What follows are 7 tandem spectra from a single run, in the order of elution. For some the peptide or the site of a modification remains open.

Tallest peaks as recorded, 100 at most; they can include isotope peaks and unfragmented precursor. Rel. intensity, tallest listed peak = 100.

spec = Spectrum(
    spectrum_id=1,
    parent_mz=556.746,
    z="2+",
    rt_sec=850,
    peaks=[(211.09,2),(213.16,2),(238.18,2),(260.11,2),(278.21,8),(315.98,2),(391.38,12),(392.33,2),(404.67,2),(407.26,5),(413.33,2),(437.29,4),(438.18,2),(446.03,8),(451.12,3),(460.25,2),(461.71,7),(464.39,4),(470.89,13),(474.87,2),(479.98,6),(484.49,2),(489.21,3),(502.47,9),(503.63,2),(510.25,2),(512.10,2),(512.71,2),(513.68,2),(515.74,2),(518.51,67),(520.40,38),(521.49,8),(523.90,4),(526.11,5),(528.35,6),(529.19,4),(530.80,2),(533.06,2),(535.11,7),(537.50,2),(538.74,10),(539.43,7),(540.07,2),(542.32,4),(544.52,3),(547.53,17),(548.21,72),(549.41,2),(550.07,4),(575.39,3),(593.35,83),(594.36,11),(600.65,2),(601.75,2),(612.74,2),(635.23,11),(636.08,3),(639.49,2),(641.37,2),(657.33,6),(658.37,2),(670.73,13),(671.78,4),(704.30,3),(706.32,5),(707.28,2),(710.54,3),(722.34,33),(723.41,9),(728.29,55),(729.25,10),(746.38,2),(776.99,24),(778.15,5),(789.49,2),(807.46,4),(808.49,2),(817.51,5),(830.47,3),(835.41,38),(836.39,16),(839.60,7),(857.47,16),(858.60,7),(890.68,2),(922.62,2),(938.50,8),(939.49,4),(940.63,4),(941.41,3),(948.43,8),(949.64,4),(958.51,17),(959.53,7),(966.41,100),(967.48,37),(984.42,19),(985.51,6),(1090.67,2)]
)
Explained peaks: 278.21 y2 +MK, 391.38 y3 +L, 520.40 y4 +E, 857.47 y7 +E(na)AD, 958.51 y8 +T, 528.35 y9++ +P, 407.26 b4, 593.35 b6 +AD, 722.34 b7 +E, 835.41 b8 +L, 966.41 b9 +M, 470.89 y8-H2O++, 238.18 b3-H2O, 575.39 b6-H2O, 704.30 b7-H2O, 817.51 b8-H2O, 948.43 b9-H2O, 807.46 a8, 938.50 a9, 548.21 p-H2O++, 392.33 y3 isotope, 521.49 y4 isotope, 594.36 b6 isotope, 723.41 b7 isotope, 836.39 b8 isotope, 858.60 y7 isotope, 959.53 y8 isotope, 967.48 b9 isotope
Peptide call: GPTEADELMK plus a sodium ion in place of a proton (+21.982 Da), site not determined
How sure: 0.90
Protein: Glucose-6-phosphate 1-dehydrogenase (G6PD, P11413); Position in protein: 488-497

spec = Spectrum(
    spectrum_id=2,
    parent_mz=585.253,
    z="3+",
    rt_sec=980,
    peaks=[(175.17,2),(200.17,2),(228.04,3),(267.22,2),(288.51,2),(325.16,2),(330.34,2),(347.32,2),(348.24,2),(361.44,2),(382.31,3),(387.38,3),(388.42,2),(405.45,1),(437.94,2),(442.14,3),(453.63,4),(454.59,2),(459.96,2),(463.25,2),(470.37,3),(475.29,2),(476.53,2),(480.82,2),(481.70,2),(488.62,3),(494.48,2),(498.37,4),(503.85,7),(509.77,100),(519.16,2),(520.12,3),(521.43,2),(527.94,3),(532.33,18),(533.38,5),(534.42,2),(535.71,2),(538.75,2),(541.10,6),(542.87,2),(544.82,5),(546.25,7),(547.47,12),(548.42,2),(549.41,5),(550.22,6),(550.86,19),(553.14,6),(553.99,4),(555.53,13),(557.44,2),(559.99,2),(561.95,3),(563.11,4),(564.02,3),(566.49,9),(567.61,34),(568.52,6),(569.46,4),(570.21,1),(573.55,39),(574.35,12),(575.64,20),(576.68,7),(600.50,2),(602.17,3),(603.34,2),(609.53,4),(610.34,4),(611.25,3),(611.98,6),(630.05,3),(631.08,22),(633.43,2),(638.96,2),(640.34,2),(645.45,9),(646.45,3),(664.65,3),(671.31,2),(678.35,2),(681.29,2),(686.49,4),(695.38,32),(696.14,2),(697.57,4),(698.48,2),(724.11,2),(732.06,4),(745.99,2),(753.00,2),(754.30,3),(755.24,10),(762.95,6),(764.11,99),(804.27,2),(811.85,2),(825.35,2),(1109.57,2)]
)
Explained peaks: 532.33 y4, 645.45 y5 +I, 695.38 y11++, 764.11 y12++ +H, 509.77 y12+++, 547.47 y13+++ +I, 228.04 b2 +NI, 1109.57 b9, 555.53 b9++, 347.32 b3-H2O, 200.17 a2, 533.38 y4 isotope, 646.45 y5 isotope
Peptide call: NIHESC(cam)MSQIGWNR + a sodium ion in place of a proton (+21.982 Da) (site open)
How sure: 0.90
Protein: Glucose-6-phosphate 1-dehydrogenase (G6PD, P11413); Position in protein: 153-166

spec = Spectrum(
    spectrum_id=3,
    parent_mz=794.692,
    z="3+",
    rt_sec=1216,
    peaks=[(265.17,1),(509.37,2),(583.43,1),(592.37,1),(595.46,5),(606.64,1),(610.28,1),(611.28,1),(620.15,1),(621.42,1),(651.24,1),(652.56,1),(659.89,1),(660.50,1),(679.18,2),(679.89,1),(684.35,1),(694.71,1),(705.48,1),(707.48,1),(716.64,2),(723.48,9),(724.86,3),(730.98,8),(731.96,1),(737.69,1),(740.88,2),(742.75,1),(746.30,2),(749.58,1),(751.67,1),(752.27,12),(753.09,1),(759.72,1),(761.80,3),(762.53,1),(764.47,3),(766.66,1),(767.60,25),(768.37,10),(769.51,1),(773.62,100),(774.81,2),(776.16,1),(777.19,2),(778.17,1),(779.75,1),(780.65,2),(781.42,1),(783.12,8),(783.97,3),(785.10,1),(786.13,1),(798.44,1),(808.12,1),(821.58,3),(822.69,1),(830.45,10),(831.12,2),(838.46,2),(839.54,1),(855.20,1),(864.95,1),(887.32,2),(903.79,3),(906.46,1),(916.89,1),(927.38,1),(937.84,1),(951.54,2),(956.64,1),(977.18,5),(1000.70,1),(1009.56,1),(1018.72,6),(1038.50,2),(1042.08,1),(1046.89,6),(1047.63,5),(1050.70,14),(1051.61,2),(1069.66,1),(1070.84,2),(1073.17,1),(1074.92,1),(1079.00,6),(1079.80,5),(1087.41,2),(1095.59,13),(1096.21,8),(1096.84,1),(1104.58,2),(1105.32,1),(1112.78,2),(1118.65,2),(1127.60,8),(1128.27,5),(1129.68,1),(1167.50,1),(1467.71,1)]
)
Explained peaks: no assignments
Peptide call: unassigned

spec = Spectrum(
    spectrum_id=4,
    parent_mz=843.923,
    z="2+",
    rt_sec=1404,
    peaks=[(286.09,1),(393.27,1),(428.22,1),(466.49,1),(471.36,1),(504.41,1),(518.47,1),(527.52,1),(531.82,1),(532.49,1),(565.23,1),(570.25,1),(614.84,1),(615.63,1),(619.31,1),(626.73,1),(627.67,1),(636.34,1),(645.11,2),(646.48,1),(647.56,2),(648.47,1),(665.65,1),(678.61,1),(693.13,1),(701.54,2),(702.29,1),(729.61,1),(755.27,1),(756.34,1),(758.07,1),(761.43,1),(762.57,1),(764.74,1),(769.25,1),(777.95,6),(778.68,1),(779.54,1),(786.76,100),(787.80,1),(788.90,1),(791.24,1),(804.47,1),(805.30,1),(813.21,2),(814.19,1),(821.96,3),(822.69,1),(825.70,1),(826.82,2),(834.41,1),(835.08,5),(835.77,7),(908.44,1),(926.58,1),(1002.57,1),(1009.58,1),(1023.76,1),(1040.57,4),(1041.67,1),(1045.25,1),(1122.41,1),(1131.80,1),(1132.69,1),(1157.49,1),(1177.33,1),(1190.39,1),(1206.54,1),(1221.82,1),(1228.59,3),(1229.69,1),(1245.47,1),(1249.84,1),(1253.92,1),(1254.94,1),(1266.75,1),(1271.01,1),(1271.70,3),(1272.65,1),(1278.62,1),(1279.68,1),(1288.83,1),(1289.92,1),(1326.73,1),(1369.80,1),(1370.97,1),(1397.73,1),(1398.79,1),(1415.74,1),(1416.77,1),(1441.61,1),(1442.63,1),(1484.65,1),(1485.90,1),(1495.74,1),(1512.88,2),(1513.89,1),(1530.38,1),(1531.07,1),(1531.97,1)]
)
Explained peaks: 1040.57 y9, 786.76 y14++, 647.56 b6, 1271.70 y11-NH3, 835.08 p-H2O++, 648.47 b6 isotope, 1041.67 y9 isotope, 1272.65 y11-NH3 isotope
Peptide call: DGLLPENTFIVGYAR, carrying a sodium ion in place of a proton (+21.982 Da) at an undetermined site
How sure: 0.40
Alternatives: something else - 0.60

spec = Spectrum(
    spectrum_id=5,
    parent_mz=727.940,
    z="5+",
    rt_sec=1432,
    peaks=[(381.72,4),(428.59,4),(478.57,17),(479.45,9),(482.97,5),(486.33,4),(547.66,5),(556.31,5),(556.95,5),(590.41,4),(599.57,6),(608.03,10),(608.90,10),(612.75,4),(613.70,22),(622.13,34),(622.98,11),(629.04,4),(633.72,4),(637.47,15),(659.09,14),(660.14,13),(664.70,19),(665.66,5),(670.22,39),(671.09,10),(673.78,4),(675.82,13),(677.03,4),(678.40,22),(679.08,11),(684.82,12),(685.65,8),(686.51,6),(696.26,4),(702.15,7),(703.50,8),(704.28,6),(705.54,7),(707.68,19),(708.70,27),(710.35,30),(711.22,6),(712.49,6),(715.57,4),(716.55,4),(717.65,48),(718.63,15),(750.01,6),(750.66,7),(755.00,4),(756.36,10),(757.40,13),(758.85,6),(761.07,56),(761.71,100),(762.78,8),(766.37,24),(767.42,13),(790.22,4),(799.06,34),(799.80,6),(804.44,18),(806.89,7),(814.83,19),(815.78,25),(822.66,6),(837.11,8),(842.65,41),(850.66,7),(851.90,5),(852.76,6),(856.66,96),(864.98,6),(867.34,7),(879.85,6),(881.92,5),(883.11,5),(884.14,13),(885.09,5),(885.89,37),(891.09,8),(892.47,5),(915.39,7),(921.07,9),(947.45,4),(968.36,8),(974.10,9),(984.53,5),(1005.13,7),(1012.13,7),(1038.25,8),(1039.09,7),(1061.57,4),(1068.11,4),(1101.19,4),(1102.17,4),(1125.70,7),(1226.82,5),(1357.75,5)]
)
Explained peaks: 761.71 y6, 717.65 y13++, 613.70 y16+++ +M(ox)EK, 670.22 y18+++ +VA, 799.06 y21+++ +LC(cam)L, 842.65 y22+++ +M, 757.40 b6, 622.13 b10++, 678.40 b11++ +L, 1038.25 b17++, 1102.17 b18++ +K, 921.07 b24+++, 762.78 y6 isotope
Peptide call: DVM(diox)QNHLLQMLC(cam)LVAM(ox)EKPASTNSDDVRDEK
How sure: 0.50
Alternatives: DVM(diox)QNHLLQM(ox)LC(cam)LVAMEKPASTNSDDVRDEK - 0.20; DVMQNHLLQM(diox)LC(cam)LVAM(ox)EKPASTNSDDVRDEK - 0.15; something else - 0.15
These differ only in where the modification sits.
Protein: Glucose-6-phosphate 1-dehydrogenase (G6PD, P11413); Position in protein: 258-288

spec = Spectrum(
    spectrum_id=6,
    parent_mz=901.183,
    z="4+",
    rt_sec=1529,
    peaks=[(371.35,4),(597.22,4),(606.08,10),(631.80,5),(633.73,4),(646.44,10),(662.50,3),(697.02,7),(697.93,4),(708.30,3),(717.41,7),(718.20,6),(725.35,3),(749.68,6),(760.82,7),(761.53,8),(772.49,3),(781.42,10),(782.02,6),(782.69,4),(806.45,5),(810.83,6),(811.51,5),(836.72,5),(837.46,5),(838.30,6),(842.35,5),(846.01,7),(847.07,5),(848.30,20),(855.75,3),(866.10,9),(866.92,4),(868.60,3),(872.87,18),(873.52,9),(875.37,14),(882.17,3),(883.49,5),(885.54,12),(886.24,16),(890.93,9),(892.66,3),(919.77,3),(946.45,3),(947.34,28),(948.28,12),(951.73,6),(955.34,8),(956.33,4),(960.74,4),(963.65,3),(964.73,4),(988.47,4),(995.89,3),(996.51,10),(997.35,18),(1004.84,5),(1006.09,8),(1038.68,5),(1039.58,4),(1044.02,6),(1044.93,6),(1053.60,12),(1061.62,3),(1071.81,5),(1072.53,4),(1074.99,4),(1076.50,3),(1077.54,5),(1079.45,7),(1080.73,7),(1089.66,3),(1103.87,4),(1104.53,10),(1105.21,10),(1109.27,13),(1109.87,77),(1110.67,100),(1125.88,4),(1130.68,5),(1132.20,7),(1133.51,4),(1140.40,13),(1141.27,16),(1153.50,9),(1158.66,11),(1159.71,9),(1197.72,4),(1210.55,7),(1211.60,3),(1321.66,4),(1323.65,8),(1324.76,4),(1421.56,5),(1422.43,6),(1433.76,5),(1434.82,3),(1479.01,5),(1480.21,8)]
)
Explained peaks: 646.44 y5, 761.53 y6 +D, 1077.54 y9 +NSD, 1433.76 y13, 781.42 y14++ +K, 846.01 y15++ +E, 996.51 y18++ +VAM, 1140.40 y20++ +C(pam)L, 725.35 b6, 838.30 b7 +L, 1079.45 b9 +LQ, 1210.55 b10 +M, 606.08 b10++, 1323.65 b11 +L, 890.93 b15++, 1109.87 b29+++, 947.34 y17++ or b16-H2O++, 1211.60 b10 isotope, 1324.76 b11 isotope, 1434.82 y13 isotope
Peptide call: DVMQNHLLQMLC(pam)LVAMEKPASTNSDDVRDEK
How sure: 0.85
Alternatives: something else - 0.15
Modifications: propionamide on C12; Formula: C149H249N43O52S4; Protein: Glucose-6-phosphate 1-dehydrogenase (G6PD, P11413); Position in protein: 258-288

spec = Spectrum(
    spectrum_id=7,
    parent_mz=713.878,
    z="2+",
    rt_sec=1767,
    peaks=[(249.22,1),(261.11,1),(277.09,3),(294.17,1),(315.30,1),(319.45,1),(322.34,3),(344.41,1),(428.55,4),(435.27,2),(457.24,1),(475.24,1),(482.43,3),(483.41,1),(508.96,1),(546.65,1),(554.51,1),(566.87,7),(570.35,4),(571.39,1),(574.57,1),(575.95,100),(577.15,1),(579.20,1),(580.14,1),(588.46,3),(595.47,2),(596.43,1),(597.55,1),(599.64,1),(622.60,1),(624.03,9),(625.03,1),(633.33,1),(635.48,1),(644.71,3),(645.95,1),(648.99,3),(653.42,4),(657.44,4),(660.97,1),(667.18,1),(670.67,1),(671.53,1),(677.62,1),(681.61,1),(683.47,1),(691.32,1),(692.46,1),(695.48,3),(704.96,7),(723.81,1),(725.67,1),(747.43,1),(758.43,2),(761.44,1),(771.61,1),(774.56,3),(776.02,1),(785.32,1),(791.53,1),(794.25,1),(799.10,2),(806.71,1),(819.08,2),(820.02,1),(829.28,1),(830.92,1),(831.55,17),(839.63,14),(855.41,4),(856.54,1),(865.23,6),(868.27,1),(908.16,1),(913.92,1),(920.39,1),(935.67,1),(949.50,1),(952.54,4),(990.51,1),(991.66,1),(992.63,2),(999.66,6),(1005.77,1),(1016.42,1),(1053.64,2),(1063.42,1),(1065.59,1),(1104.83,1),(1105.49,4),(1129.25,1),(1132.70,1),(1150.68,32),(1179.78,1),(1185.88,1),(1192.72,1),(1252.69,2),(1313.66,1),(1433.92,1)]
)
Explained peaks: 322.34 y2 +FR, 435.27 y3 +L, 653.42 y4 +W(diox), 839.63 y5 +W, 952.54 y6 +I, 1053.64 y7 +T, 1150.68 y8 +P, 575.95 y8++, 657.44 y9++ +Y, 277.09 b2 +IY, 588.46 b5 +PTI, 774.56 b6 +W, 1105.49 b8 +W(diox)L, 1252.69 b9 +F, 566.87 y8-H2O++, 570.35 b5-H2O, 704.96 p-H2O++, 571.39 b5-H2O isotope
Peptide call: IYPTIWW(diox)LFR
How sure: 0.90
Modifications: dioxidation on W7; Formula: C73H99N15O15; Protein: Glucose-6-phosphate 1-dehydrogenase (G6PD, P11413); Position in protein: 48-57

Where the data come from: Sampled organism(s): Homo sapiens. The proteins were cleaved with trypsin. The instrument was LTQ Orbitrap, and the fragmentation method was CID. Fragment masses are of low resolution, good to about 0.5 m/z.